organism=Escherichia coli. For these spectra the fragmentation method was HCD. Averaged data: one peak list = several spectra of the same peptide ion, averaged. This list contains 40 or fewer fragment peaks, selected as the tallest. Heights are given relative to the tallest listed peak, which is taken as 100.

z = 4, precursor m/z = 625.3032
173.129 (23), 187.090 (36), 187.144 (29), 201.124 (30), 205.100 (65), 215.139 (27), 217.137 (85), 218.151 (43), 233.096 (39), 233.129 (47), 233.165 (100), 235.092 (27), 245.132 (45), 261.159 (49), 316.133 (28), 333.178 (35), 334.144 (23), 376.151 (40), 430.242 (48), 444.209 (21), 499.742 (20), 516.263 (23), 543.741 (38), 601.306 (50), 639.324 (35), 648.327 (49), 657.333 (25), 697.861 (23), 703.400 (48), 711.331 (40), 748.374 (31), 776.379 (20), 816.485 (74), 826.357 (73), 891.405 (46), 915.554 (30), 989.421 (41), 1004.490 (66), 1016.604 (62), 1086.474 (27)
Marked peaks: y2 (218.151), y3 (333.178), y6 (711.331), y7 (826.357), y8 (989.421), y9 (1086.474), y9++ (543.741), b2 (261.159), b8++ (499.742), b11++ (657.333), y2-NH3 (201.124), y4-NH3 (444.209), b11-H2O++ (648.327), b12-H2O++ (697.861), a2 (233.165), int. PYD (376.151)
Likeliest peptide: FIMDKHPEITTVPYDSYQN[+0.9840]AK
Match confidence: 0.90
Modifications: deamidation on N19
Formula: C113H168N26O36S
Explained intensity: 39%
Cleavages seen: 9 of 20
Order taken from the database: F1-I2, M3-E8, I9-T11, S16-Q18, A20-K21